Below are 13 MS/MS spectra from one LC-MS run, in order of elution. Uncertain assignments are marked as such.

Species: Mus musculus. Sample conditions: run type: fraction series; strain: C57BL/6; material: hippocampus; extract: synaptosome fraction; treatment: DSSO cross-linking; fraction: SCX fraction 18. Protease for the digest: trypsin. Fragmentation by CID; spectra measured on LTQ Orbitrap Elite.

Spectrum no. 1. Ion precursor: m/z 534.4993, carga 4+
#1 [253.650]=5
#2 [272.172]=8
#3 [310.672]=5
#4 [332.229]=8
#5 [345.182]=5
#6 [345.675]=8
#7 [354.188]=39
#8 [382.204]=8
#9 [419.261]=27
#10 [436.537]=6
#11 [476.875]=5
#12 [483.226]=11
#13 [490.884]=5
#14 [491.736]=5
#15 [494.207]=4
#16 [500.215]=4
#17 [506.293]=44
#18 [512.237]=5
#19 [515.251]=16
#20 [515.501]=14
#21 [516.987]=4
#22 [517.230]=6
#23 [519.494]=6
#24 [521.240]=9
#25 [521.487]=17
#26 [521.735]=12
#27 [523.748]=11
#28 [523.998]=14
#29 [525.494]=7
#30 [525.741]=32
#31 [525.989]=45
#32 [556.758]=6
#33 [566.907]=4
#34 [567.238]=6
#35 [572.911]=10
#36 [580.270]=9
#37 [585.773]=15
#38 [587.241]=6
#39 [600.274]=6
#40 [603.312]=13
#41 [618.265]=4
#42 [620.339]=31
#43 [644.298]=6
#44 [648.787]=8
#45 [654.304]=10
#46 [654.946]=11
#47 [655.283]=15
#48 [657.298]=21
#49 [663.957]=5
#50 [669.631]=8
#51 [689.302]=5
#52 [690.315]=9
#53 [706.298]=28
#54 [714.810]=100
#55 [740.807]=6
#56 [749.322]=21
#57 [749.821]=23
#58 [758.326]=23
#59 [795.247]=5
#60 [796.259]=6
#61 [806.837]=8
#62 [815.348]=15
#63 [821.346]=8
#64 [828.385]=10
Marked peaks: 253.650: y5(2+), 310.672: y6(2+), 332.229: y3, 345.182: y7-H2O(2+), 345.675: y7-NH3(2+), 354.188: y7(2+), 419.261: y4, 436.537: y12(3+), 476.875: b11(3+), 483.226: b7(2+), 506.293: y5, 512.237: y10(2+), 556.758: b8(2+), 572.911: b14(3+), 585.773: y11(2+), 587.241: b4, 600.274: b9(2+), 603.312: y6-NH3, 620.339: y6, 648.787: b10-NH3(2+), 654.304: y12(2+), 657.298: b10(2+), 706.298: b11-NH3(2+), 714.810: b11(2+), 749.322: b12-H2O(2+), 749.821: b12-H2O(2+) iso1, 758.326: b12(2+), 806.837: b13-NH3(2+), 815.348: b13(2+), 828.385: b6
Interpretation: [+43.0058]-EREEQIHFSNDSNSSGKK
Estimated confidence: leaning

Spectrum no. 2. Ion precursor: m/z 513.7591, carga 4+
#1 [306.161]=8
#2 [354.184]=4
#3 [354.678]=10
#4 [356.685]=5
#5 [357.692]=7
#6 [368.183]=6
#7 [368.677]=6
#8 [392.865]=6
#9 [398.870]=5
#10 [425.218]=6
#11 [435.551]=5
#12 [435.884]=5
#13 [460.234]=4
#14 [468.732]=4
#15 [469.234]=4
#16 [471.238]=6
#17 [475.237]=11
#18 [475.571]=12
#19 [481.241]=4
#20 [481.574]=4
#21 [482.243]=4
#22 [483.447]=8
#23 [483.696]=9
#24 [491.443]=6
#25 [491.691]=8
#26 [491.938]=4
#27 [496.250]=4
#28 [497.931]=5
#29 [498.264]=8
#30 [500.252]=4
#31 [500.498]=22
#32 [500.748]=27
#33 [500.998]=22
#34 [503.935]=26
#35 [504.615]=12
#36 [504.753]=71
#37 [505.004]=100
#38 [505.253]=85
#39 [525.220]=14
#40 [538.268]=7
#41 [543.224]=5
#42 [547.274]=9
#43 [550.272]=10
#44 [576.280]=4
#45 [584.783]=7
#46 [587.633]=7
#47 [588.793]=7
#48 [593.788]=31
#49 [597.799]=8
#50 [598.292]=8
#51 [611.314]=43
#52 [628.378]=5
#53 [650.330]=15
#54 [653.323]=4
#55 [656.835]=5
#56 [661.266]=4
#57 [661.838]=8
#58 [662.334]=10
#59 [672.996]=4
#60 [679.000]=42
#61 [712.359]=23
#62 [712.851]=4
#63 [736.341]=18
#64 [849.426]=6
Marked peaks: 306.161: y5(2+), 356.685: y6(2+), 368.183: b6-H2O(2+), 368.677: b6-NH3(2+), 425.218: b7-NH3(2+), 468.732: b8-NH3(2+), 469.234: b8-NH3(2+) iso1, 471.238: y8(2+), 496.250: y4-H2O, 503.935: y14(3+), 525.220: b4-H2O, 547.274: b10-H2O(2+), 550.272: y10(2+), 584.783: y11-H2O(2+), 587.633: y16(3+), 593.788: y11(2+), 597.799: b11-H2O(2+), 598.292: b11-NH3(2+), 611.314: y5, 650.330: y12(2+), 712.359: y6, 736.341: b6-NH3, 849.426: b7-NH3
Interpretation: QYNHPILSSATQTPTHEK
Estimated confidence: fairly confident

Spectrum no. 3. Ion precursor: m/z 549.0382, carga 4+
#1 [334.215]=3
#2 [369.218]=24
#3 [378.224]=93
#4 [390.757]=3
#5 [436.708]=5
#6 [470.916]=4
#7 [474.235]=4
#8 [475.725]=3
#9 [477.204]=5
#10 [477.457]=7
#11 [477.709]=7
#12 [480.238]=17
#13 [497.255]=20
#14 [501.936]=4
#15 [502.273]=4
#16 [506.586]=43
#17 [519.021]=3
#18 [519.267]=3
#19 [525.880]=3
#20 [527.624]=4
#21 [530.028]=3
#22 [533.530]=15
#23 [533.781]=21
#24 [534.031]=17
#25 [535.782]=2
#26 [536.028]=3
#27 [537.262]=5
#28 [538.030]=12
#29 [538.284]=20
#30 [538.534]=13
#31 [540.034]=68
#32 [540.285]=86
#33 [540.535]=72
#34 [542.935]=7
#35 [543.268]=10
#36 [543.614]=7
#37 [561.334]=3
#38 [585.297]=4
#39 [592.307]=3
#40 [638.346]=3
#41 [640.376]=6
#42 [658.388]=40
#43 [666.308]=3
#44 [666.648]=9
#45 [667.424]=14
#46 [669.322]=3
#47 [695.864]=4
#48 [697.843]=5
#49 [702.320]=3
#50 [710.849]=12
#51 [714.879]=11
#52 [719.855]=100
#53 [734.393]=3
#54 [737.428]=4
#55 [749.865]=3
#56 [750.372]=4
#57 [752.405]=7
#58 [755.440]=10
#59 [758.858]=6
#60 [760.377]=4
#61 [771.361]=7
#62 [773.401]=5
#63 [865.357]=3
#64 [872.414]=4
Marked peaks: -
Interpretation: unknown

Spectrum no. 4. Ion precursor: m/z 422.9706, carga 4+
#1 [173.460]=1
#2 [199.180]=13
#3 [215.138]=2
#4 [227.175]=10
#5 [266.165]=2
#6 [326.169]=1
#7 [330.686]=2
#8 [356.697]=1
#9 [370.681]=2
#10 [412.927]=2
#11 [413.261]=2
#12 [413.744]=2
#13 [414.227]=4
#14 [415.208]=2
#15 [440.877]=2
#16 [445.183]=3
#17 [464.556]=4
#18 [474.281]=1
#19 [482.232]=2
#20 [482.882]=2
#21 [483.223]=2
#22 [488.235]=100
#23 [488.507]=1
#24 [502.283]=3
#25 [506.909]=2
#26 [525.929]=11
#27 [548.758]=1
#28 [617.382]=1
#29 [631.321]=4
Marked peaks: 199.180: a2, 227.175: b2, 266.165: y4(2+), 330.686: y5(2+), 414.227: b8(2+), 440.877: y11(3+), 464.556: y12(3+), 488.235: y13(3+), 525.929: y14(3+)
Interpretation: LLAASHYASDEVREK
Estimated confidence: confident

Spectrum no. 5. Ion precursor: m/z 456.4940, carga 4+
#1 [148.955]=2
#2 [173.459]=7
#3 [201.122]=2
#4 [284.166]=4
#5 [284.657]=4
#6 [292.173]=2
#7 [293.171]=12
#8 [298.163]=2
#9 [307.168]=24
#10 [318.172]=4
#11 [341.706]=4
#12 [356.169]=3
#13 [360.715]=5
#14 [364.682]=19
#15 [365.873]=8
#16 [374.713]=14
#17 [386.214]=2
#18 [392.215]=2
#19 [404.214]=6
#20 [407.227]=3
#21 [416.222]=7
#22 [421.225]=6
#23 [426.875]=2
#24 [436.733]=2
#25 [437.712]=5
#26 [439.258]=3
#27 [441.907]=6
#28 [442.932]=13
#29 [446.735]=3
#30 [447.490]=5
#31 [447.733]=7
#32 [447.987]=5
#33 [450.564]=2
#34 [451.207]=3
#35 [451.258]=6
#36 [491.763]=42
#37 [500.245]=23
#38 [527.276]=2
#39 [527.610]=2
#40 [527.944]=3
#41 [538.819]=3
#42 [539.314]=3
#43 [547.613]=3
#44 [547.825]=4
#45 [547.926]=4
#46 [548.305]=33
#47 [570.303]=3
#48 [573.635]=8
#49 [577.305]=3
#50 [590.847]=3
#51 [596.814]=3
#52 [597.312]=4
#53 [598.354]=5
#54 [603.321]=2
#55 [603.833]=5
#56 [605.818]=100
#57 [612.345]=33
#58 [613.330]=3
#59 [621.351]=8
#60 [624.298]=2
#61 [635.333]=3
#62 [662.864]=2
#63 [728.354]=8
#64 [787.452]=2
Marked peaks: 298.163: b5-H2O(2+), 307.168: b5(2+), 356.169: b6-NH3(2+), 364.682: b6(2+), 365.873: y9(3+), 404.214: y10(3+), 421.225: b7(2+), 441.907: y11(3+), 491.763: y8(2+), 500.245: b4, 527.610: y13(3+), 527.944: y13(3+) iso1, 539.314: y4, 548.305: y9(2+), 570.303: y14(3+), 596.814: y10-H2O(2+), 597.312: y10-H2O(2+) iso1, 605.818: y10(2+), 613.330: b5, 728.354: b6
Interpretation: NKQELDIN[+0.9840]NITTYKK
Estimated confidence: tentative
Runners-up: NKQELDINN[+0.9840]ITTYKK, tentative
These differ only in where the modification sits.

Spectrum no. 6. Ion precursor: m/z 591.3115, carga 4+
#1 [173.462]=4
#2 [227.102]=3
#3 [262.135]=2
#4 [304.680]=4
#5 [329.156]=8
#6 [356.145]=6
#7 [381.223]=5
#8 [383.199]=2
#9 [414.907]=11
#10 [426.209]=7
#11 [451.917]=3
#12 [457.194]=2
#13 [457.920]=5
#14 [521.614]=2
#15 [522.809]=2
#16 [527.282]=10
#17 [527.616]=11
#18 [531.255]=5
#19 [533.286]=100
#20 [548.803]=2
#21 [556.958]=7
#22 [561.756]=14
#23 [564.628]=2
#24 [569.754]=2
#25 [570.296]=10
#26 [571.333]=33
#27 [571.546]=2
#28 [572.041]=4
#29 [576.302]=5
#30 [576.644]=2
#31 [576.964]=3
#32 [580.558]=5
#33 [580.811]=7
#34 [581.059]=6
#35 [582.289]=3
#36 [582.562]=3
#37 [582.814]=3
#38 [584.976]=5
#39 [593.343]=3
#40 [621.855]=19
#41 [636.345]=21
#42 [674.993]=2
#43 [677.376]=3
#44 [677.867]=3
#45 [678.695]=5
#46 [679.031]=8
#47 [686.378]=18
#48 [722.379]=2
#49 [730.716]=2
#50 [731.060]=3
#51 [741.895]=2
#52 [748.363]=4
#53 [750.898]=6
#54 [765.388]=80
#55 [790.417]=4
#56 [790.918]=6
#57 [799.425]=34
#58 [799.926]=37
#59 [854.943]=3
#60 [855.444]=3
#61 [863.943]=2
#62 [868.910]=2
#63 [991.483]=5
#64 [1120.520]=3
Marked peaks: 227.102: int(EP), 262.135: b4(2+), 329.156: b2, 356.145: int(EPE), 381.223: y9(3+), 383.199: b6(2+), 414.907: y10(3+), 426.209: b3, 457.194: int(PEET), 457.920: y11(3+), 522.809: y8(2+), 533.286: y13(3+), 571.333: y9(2+), 576.302: y14(3+), 621.855: y10(2+), 636.345: b5, 677.376: y5-NH3, 677.867: y11-NH3(2+), 678.695: y17(3+), 679.031: y17(3+) iso1, 686.378: y11(2+), 741.895: y12-H2O(2+), 748.363: b6-NH3, 750.898: y12(2+), 765.388: b6, 790.417: y13-H2O(2+), 790.918: y13-NH3(2+), 799.425: y13(2+), 799.926: y13(2+) iso1, 854.943: y14-H2O(2+), 855.444: y14-H2O(2+) iso1, 863.943: y14(2+), 991.483: b8, 1120.520: b9
Interpretation: [+43.0058]-ERPPIEPEETPPRPSLYRR
Estimated confidence: leaning

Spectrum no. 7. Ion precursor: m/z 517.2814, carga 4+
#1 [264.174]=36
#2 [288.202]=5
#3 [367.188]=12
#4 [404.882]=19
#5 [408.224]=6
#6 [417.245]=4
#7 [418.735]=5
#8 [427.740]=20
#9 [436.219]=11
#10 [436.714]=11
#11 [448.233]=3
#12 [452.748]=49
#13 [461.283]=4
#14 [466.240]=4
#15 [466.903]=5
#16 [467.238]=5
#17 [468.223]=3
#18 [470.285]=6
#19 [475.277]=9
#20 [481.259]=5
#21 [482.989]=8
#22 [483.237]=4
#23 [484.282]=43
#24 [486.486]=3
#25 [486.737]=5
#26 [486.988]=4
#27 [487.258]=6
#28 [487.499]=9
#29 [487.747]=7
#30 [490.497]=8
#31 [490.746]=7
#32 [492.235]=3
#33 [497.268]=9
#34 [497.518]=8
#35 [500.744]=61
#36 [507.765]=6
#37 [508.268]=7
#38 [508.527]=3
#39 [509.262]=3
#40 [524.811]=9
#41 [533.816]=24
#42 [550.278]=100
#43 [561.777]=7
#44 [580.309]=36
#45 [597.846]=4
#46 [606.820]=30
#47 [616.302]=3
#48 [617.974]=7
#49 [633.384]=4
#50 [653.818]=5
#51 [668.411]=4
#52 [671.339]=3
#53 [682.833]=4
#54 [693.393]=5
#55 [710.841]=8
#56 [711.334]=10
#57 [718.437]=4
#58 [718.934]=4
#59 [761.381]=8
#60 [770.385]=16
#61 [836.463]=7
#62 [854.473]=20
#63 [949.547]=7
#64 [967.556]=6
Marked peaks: 264.174: y4(2+), 367.188: y9(3+), 404.882: y10(3+), 418.735: b8-H2O(2+), 427.740: b8(2+), 436.714: y7(2+), 466.903: y12(3+), 467.238: y12(3+) iso1, 475.277: b9-H2O(2+), 484.282: b9(2+), 492.235: y8-NH3(2+), 500.744: y8(2+), 524.811: b10-H2O(2+), 533.816: b10(2+), 550.278: y9(2+), 597.846: b11(2+), 606.820: y10(2+), 668.411: b6, 671.339: y11(2+), 761.381: b14-H2O(2+), 770.385: b14(2+), 836.463: b8-H2O, 854.473: b8, 949.547: b9-H2O, 967.556: b9
Interpretation: VRILAN[+0.9840]GEIVQDDDPRVR
Estimated confidence: fairly confident

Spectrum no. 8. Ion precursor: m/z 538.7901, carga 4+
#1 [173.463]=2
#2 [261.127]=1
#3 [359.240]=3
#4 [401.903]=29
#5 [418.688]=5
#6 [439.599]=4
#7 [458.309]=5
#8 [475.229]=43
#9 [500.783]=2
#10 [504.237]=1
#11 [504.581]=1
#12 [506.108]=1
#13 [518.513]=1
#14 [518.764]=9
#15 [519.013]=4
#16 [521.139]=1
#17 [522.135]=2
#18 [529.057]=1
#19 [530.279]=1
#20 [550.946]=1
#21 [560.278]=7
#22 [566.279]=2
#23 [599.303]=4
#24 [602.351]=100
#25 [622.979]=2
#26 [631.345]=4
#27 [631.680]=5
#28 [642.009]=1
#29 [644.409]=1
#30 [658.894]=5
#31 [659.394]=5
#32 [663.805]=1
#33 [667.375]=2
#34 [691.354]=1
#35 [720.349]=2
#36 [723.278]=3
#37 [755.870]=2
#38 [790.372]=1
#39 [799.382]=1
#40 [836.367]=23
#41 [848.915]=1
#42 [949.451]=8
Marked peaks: 261.127: b2, 401.903: y10(3+), 439.599: y11(3+), 602.351: y10(2+), 631.345: y16(3+), 631.680: y16(3+) iso1, 658.894: y11(2+), 659.394: y11(2+) iso1, 691.354: int(PVQTQH), 723.278: b6, 836.367: b7, 949.451: b8
Interpretation: M[+15.9949]IPCDFLIPVQTQHPIRK
Estimated confidence: tentative

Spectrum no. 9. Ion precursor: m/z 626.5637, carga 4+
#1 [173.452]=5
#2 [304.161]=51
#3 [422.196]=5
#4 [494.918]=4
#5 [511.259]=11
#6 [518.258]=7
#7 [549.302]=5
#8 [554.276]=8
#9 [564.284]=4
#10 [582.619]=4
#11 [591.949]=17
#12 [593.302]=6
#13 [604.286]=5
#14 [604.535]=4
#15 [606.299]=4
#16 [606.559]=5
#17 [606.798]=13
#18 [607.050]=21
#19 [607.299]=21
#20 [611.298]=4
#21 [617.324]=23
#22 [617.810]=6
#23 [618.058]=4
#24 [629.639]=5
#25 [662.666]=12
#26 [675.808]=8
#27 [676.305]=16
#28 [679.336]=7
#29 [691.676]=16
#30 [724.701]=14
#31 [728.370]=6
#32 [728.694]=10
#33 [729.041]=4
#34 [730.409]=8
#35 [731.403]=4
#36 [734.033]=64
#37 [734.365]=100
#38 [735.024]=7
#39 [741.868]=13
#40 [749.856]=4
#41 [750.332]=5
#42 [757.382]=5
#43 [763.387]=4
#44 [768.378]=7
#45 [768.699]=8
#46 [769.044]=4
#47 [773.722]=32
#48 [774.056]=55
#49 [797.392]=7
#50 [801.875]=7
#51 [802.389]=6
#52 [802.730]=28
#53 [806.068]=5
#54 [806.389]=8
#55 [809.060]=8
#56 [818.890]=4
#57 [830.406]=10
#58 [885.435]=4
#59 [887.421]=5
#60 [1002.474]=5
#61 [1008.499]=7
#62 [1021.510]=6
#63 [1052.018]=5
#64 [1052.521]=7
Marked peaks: 304.161: y2, 494.918: y13(3+), 511.259: b9(2+), 518.258: y4, 591.949: b16(3+), 593.302: y10(2+), 617.324: y5, 629.639: b17(3+), 662.666: b18(3+), 679.336: b6, 691.676: y18(3+), 724.701: y19(3+), 730.409: y6, 734.033: b20(3+), 734.365: b20(3+) iso1, 741.868: y13(2+), 773.722: y20(3+), 774.056: y20(3+) iso1, 797.392: y14-H2O(2+), 802.730: y21(3+), 806.389: y14(2+), 818.890: b15(2+), 887.421: b16(2+), 1021.510: b9
Interpretation: PSFVTFRGEPAEGFNHLVVDER
Estimated confidence: confident

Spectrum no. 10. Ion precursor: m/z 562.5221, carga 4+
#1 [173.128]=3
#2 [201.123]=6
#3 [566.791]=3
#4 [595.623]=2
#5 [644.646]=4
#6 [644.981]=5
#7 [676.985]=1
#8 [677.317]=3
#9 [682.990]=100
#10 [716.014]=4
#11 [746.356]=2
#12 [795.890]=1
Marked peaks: 173.128: a2, 201.123: b2, 566.791: y9(2+), 595.623: y15(3+), 644.646: y16(3+), 644.981: y16(3+) iso1, 682.990: y17(3+), 716.014: y18(3+), 746.356: y12(2+), 795.890: y13(2+)
Interpretation: TVDFGHVTEEWRDLQSAEK
Estimated confidence: fairly confident

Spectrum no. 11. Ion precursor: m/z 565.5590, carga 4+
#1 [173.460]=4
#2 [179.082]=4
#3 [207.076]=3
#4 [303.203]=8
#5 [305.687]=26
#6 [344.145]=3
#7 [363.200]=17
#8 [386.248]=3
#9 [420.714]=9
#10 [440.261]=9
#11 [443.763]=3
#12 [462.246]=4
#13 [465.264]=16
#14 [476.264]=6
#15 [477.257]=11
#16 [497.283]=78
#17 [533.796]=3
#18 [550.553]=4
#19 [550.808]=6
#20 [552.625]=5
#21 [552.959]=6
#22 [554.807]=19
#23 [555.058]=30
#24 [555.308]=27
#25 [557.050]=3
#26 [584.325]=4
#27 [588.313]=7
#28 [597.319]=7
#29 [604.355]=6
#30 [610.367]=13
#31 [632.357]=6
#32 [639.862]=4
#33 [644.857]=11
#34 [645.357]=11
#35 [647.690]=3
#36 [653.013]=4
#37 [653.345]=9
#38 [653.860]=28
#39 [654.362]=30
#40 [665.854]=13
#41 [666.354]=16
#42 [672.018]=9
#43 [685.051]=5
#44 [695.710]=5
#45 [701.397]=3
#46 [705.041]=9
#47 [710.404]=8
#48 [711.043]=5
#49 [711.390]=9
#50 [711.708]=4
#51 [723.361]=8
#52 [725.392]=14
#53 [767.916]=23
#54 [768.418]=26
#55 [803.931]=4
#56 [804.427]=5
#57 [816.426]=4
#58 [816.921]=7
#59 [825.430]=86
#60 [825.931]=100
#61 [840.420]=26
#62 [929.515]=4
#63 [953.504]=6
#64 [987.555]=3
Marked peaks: 179.082: a1, 207.076: b1, 303.203: y3, 305.687: y6(2+), 344.145: int(LDD), 363.200: y7(2+), 420.714: y8(2+), 440.261: y4, 465.264: b7(2+), 476.264: b3, 477.257: y9(2+), 497.283: y5, 533.796: y10(2+), 552.625: y15(3+), 552.959: y15(3+) iso1, 584.325: y11(2+), 588.313: b14(3+), 597.319: b9(2+), 604.355: b4, 610.367: y6, 644.857: b10-H2O(2+), 645.357: b10-H2O(2+) iso1, 653.013: b16(3+), 653.345: b16(3+) iso1, 653.860: b10(2+), 654.362: b10(2+) iso1, 665.854: y12(2+), 666.354: y12(2+) iso1, 672.018: b17(3+), 685.051: y18(3+), 705.041: b18(3+), 710.404: b11(2+), 723.361: y13(2+), 725.392: y7, 767.916: b12(2+), 768.418: b12(2+) iso1, 816.426: b13-H2O(2+), 816.921: b13-NH3(2+), 825.430: b13(2+), 825.931: b13(2+) iso1, 840.420: y8, 929.515: b7, 953.504: y9
Interpretation: [+43.0058]-YIRKPIDYTILDDIGHGVK
Estimated confidence: leaning

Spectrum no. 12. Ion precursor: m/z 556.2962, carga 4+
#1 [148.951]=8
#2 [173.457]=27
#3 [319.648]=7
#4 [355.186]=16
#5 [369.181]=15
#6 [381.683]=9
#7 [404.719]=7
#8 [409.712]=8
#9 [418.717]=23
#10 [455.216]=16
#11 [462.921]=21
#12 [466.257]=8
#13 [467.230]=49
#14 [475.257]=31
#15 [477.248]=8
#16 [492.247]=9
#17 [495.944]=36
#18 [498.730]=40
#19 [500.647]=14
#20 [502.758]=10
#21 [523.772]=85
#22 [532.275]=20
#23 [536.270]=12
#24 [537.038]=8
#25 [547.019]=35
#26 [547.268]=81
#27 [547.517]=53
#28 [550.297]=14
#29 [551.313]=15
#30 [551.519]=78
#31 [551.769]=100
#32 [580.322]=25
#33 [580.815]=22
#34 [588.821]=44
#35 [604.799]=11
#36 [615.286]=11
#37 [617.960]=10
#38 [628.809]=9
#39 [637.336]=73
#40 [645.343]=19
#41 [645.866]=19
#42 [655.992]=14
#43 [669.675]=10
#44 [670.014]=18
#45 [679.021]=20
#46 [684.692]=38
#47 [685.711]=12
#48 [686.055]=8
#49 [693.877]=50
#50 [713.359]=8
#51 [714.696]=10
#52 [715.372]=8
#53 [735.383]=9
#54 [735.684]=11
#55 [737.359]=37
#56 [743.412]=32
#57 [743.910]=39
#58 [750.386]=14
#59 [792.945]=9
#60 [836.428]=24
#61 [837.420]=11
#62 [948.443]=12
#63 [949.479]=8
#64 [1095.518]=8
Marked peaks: 319.648: b6(2+), 369.181: b7(2+), 409.712: b8-H2O(2+), 418.717: b8(2+), 462.921: y11(3+), 466.257: b9-H2O(2+), 467.230: y7(2+), 475.257: b9(2+), 495.944: y12(3+), 523.772: y8(2+), 532.275: b10(2+), 588.821: b11(2+), 637.336: y10(2+), 684.692: y17(3+), 693.877: y11(2+), 737.359: b7, 743.412: y12(2+), 743.910: y12(2+) iso1, 792.945: y13(2+), 836.428: b8
Interpretation: AVQHSN[+0.9840]VVINLIGREWETR
Estimated confidence: tentative
Runners-up: AVQ[+0.9840]HSNVVINLIGREWETR, doubtful
These differ only in where the modification sits.

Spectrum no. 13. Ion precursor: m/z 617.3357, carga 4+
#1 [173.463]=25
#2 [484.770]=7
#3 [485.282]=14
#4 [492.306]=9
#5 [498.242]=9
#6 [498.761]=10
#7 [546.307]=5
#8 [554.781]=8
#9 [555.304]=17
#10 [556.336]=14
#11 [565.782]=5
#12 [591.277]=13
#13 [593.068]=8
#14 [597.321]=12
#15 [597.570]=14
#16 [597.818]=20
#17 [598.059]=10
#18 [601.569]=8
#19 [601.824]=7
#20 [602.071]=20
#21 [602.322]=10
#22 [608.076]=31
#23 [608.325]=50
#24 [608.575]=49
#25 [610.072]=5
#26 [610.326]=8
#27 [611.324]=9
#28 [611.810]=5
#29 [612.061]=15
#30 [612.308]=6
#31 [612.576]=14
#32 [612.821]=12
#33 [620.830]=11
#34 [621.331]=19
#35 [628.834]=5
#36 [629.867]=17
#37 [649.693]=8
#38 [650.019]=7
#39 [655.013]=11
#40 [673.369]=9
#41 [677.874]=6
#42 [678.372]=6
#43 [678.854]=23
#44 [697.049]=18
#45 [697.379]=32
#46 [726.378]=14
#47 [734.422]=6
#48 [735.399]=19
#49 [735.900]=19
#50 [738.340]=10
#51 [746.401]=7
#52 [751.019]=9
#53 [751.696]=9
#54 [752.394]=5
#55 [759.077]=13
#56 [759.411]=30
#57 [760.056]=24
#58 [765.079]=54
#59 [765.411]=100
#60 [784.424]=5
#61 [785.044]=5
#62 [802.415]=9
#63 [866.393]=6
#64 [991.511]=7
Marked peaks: 485.282: y4, 498.761: b10(2+), 546.307: b11-H2O(2+), 555.304: b11(2+), 597.321: b12-NH3(2+), 597.818: b12-NH3(2+) iso1, 612.576: precursor-H2O(4+), 612.821: precursor-NH3(4+), 649.693: y16(3+), 673.369: y17(3+), 678.854: y11(2+), 697.049: y18(3+), 697.379: y18(3+) iso1, 726.378: b20(3+), 735.399: y12(2+), 735.900: y12(2+) iso1, 765.079: y20(3+), 765.411: y20(3+) iso1, 784.424: y7
Interpretation: ATGFAAVHQLLTERWPTTPVNR picked at isotope +1
Estimated confidence: tentative